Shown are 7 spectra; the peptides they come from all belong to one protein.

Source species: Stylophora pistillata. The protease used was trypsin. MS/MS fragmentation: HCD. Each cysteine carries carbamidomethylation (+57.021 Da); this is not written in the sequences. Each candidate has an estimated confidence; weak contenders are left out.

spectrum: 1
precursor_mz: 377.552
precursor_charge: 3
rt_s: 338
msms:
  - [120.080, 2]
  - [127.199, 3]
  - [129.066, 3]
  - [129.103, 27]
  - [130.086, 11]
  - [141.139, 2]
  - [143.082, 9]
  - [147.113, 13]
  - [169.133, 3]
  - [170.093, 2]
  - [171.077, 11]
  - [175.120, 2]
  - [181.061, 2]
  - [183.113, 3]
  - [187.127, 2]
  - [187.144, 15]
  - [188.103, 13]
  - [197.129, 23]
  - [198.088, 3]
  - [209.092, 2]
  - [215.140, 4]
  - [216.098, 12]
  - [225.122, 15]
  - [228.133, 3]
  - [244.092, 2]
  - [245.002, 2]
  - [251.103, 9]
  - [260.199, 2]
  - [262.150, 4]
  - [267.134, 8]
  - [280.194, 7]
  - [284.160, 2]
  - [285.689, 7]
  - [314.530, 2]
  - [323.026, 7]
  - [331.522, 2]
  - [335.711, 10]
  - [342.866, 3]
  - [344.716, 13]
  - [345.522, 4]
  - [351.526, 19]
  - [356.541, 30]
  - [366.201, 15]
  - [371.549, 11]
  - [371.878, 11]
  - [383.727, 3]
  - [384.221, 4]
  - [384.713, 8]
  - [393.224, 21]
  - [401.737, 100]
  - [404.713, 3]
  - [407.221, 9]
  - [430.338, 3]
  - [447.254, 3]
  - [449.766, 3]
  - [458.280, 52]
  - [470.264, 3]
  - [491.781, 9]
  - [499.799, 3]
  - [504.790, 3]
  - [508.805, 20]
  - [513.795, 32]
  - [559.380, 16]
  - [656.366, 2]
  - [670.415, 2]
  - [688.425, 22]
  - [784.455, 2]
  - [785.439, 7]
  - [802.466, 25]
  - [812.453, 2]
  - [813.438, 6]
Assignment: KAENDLSLLK
Certainty: 85%
Ions assigned: y1-H2O = 129.103; y1-NH3 = 130.086; y1 = 147.113; b2-NH3 = 183.113; y3++ = 187.144; y2 = 260.199; y6-H2O++ = 335.711; y6++ = 344.716; precursor-H2O+++ = 371.549; precursor-NH3+++ = 371.878; y7-NH3++ = 393.224; y7++ = 401.737; y6-H2O = 670.415; y6 = 688.425; y7-H2O = 784.455; y7-NH3 = 785.439; y7 = 802.466

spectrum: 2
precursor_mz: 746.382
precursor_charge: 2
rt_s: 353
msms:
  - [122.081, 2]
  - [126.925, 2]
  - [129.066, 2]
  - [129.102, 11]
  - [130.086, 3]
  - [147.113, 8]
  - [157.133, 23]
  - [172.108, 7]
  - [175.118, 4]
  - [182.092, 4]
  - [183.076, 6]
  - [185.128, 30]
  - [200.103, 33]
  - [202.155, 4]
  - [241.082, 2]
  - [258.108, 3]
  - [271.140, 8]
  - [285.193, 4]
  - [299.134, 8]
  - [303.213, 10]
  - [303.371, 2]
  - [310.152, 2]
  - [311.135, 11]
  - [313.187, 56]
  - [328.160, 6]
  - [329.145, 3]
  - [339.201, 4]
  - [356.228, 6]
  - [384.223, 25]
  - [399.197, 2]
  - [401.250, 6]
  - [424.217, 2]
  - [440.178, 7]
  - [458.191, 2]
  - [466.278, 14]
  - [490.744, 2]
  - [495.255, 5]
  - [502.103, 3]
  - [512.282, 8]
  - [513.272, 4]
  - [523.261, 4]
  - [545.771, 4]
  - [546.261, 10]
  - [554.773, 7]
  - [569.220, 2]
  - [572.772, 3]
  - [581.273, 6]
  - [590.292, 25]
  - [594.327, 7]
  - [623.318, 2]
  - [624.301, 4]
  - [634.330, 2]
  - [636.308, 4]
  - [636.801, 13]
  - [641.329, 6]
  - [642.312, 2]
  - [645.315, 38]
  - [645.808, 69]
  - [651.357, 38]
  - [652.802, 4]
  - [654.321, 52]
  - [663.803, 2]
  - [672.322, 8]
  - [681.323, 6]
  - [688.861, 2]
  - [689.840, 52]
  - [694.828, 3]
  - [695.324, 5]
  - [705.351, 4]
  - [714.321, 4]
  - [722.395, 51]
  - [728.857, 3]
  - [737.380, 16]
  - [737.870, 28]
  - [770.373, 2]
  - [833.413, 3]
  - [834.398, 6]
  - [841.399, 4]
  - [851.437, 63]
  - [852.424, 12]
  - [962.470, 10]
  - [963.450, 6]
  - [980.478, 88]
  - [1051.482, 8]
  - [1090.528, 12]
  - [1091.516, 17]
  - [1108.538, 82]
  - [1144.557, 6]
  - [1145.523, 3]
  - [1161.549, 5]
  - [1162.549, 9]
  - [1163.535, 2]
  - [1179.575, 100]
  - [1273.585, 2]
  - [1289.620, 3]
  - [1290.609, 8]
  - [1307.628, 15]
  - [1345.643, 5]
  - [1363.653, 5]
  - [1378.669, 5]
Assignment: LAQAQEEAGQYRK
Certainty: 99%
Ions assigned: internal-AG = 129.066; y1-H2O = 129.102; y1-NH3 = 130.086; y1 = 147.113; a2 = 157.133; internal-AQ-CO = 172.108; b2 = 185.128; internal-AQ = 200.103; internal-QE = 258.108; internal-AQA = 271.140; a3 = 285.193; y2 = 303.213; internal-AQE-H2O = 311.135; b3 = 313.187; internal-QAQ = 328.160; internal-AQE = 329.145; a4 = 356.228; b4 = 384.223; internal-AQAQ = 399.197; internal-AQEE = 458.191; y3 = 466.278; y8++ = 490.744; b5-NH3 = 495.255; b5 = 512.282; y9-H2O++ = 545.771; y9-NH3++ = 546.261; y9++ = 554.773; y10++ = 590.292; b6-H2O = 623.318; b6-NH3 = 624.301; y5-NH3 = 634.330; b6 = 641.329; y11-H2O++ = 645.315; y11-NH3++ = 645.808; y5 = 651.357; y11++ = 654.321; y12-NH3++ = 681.323; y12++ = 689.840; y6 = 722.395; precursor-H2O++ = 737.380; precursor-NH3++ = 737.870; b7 = 770.373; b8 = 841.399; y7 = 851.437; y8-H2O = 962.470; y8-NH3 = 963.450; y8 = 980.478; y9-H2O = 1090.528; y9-NH3 = 1091.516; y9 = 1108.538; y10-NH3 = 1162.549; y10 = 1179.575; y11-H2O = 1289.620; y11-NH3 = 1290.609; y11 = 1307.628; b12 = 1345.643; y12 = 1378.669

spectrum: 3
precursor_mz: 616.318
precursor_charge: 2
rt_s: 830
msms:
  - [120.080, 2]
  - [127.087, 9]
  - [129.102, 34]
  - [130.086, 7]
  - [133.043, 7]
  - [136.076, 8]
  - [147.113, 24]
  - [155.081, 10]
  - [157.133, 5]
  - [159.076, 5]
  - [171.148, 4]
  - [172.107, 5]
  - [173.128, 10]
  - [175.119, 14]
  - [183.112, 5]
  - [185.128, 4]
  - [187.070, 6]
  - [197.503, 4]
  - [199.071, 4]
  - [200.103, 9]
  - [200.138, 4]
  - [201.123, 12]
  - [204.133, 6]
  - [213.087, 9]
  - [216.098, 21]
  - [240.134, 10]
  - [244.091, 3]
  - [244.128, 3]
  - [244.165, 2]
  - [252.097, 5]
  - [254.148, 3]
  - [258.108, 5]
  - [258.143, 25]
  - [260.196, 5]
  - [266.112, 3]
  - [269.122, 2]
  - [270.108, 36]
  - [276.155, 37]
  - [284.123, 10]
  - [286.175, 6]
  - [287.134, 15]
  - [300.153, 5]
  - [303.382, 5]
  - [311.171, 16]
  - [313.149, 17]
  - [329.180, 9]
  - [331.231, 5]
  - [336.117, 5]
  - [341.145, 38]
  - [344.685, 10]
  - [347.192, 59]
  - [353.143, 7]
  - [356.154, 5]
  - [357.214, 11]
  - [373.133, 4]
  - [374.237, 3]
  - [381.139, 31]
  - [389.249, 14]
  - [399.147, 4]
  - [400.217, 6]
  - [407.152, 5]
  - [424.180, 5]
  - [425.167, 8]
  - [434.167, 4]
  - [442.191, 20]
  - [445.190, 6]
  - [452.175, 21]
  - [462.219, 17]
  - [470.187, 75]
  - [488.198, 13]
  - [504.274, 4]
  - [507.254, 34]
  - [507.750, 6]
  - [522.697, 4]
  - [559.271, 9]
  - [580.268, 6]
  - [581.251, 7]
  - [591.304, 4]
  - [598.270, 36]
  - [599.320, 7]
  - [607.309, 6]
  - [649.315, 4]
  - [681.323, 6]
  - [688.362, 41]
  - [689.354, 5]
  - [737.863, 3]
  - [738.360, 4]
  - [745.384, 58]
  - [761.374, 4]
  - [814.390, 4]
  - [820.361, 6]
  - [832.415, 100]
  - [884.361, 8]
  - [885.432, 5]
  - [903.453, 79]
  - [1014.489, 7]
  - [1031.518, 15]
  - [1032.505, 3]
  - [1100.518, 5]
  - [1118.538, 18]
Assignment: ISQASGPSDTLR
Certainty: 99%
Ions assigned: a2 = 173.128; y1 = 175.119; b2-H2O = 183.112; b2 = 201.123; internal-ASG = 216.098; internal-SQA-H2O = 269.122; internal-SQA = 287.134; b3-H2O = 311.171; internal-ASGP = 313.149; b3 = 329.180; y6++ = 344.685; y3 = 389.249; b4 = 400.217; y4 = 504.274; y10-H2O++ = 507.254; y10-NH3++ = 507.750; y5 = 591.304; precursor-H2O++ = 607.309; y6 = 688.362; y7 = 745.384; y8 = 832.415; y9-H2O = 885.432; y9 = 903.453; y10-NH3 = 1014.489; y10 = 1031.518; y11-H2O = 1100.518; y11 = 1118.538

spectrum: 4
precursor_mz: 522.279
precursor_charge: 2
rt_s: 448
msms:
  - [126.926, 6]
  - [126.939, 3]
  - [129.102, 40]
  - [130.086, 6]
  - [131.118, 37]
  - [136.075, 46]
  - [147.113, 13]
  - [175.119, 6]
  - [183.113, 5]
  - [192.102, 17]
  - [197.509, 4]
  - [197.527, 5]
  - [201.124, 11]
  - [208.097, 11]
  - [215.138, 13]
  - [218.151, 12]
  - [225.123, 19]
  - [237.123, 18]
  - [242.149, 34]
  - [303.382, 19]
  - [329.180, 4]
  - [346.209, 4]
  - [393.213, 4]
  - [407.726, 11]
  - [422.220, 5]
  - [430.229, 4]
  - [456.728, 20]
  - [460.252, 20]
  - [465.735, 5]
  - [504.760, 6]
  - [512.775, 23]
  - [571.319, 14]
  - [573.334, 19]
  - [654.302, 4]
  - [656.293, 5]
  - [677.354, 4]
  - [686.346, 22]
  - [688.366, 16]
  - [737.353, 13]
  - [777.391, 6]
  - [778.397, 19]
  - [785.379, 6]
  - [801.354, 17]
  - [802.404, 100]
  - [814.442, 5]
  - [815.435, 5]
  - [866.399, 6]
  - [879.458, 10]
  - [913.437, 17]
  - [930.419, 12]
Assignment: LQNDLNQAK
Certainty: 99%
Ions assigned: y1-H2O = 129.102; y1-NH3 = 130.086; y1 = 147.113; y2-NH3 = 201.124; y2 = 218.151; b2-NH3 = 225.123; b2 = 242.149; y3-NH3 = 329.180; y3 = 346.209; y8-H2O++ = 456.728; y4 = 460.252; y8++ = 465.735; y5 = 573.334; y6 = 688.366; y7-NH3 = 785.379; y7 = 802.404; y8-NH3 = 913.437

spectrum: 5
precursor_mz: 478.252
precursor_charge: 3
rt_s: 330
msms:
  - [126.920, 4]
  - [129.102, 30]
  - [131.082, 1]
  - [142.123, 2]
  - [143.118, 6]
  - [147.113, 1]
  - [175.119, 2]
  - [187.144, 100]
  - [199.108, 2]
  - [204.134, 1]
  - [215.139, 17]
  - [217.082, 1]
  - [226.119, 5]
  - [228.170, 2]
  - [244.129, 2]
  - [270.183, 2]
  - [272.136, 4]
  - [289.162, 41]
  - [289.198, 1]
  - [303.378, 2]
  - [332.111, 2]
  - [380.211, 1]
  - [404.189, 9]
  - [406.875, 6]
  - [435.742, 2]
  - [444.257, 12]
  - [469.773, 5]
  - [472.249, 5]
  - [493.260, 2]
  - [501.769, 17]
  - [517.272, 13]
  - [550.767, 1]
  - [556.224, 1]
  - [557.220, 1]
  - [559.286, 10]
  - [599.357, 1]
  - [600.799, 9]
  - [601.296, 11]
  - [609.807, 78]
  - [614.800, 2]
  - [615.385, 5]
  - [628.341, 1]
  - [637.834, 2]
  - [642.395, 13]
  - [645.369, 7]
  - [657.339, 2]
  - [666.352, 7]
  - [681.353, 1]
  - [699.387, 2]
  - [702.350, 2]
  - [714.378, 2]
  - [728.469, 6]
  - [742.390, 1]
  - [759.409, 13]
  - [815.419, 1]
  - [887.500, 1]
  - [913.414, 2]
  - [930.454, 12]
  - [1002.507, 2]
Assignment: TLTDDKNKLDNR
Certainty: 99%
Ions assigned: y1 = 175.119; a2 = 187.144; b2 = 215.139; internal-TD = 217.082; internal-DK = 244.129; y2-NH3 = 272.136; y2 = 289.162; internal-TDD = 332.111; y6++ = 380.211; y3 = 404.189; y10+++ = 406.875; y7-NH3++ = 435.742; y7++ = 444.257; precursor-H2O+++ = 472.249; y8-NH3++ = 493.260; y8++ = 501.769; y4 = 517.272; y9-NH3++ = 550.767; y9++ = 559.286; y10-H2O++ = 600.799; y10-NH3++ = 601.296; y10++ = 609.807; y5-NH3 = 628.341; y5 = 645.369; y11-H2O++ = 657.339; y11++ = 666.352; y6-NH3 = 742.390; y6 = 759.409; y7 = 887.500

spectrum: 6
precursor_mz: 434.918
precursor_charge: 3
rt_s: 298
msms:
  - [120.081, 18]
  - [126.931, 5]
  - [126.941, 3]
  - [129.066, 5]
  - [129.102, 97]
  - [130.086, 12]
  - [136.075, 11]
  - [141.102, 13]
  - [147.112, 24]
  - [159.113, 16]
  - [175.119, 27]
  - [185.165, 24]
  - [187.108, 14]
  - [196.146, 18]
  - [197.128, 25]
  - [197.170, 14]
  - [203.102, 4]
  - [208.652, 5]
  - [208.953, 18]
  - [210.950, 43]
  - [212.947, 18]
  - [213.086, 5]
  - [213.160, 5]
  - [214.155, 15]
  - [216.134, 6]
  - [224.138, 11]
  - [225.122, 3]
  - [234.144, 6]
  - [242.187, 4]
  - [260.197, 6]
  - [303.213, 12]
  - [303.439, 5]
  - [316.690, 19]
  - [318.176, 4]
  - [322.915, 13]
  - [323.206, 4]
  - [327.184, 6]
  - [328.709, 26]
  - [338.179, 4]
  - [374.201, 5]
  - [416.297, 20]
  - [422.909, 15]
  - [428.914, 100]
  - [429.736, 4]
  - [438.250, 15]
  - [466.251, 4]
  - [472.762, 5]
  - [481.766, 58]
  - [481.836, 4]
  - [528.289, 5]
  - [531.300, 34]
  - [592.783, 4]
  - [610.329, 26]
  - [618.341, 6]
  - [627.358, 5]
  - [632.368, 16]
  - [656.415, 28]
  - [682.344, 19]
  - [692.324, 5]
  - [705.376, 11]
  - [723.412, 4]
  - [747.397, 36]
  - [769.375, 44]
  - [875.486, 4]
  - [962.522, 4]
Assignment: QLVSKDSEIKR
Certainty: 99%
Ions assigned: y1 = 175.119; y3++ = 208.652; a2 = 214.155; b2-H2O = 224.138; b2-NH3 = 225.122; y2 = 303.213; y5++ = 316.690; b3-H2O = 323.206; b6-H2O++ = 327.184; y6++ = 374.201; y3 = 416.297; precursor-H2O+++ = 428.914; y7-NH3++ = 429.736; y7++ = 438.250; y8-H2O++ = 472.762; y8++ = 481.766; y9++ = 531.300; y5 = 632.368; y6 = 747.397; y7 = 875.486; y8 = 962.522

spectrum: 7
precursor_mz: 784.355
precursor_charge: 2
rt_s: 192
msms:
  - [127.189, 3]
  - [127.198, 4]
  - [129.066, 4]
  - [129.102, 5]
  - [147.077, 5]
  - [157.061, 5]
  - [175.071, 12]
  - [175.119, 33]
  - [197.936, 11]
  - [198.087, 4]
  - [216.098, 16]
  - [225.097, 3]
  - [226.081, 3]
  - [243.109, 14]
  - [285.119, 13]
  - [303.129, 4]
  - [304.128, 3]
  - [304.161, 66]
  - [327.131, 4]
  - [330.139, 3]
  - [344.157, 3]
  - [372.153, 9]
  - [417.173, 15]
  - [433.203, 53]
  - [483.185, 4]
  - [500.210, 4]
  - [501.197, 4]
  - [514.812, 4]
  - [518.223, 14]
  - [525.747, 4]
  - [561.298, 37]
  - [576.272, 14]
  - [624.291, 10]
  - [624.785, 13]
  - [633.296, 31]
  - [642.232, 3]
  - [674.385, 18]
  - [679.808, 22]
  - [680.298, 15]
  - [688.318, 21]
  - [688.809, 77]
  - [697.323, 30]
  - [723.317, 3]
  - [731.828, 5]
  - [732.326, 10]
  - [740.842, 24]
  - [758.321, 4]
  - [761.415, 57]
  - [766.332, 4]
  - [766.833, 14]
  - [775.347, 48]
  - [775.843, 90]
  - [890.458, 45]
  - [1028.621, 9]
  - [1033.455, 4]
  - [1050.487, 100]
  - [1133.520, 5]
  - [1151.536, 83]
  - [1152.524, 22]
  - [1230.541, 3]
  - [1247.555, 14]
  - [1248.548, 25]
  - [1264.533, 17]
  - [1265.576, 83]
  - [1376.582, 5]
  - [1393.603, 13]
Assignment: SSQNTCESLKEER
Certainty: 99%
Ions assigned: a2 = 147.077; b2-H2O = 157.061; b2 = 175.071; y1 = 175.119; internal-SQ-H2O = 198.087; internal-SQ = 216.098; internal-QN = 243.109; b3-H2O = 285.119; b3 = 303.129; y2 = 304.161; internal-SQN = 330.139; internal-QNT = 344.157; b4 = 417.173; y3 = 433.203; b5-H2O = 500.210; b5-NH3 = 501.197; b5 = 518.223; y8++ = 525.747; y4 = 561.298; y9++ = 576.272; y10-H2O++ = 624.291; y10-NH3++ = 624.785; y10++ = 633.296; y5 = 674.385; y11-H2O++ = 688.318; y11-NH3++ = 688.809; y11++ = 697.323; y12-H2O++ = 731.828; y12-NH3++ = 732.326; y12++ = 740.842; y6 = 761.415; precursor-H2O++ = 775.347; precursor-NH3++ = 775.843; y7 = 890.458; y8-NH3 = 1033.455; y8 = 1050.487; y9-H2O = 1133.520; y9 = 1151.536; y10-NH3 = 1248.548; y10 = 1265.576; b12 = 1393.603

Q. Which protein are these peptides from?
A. Uncharacterized protein (AWC38_SpisGene1471, A0A2B4SYK6).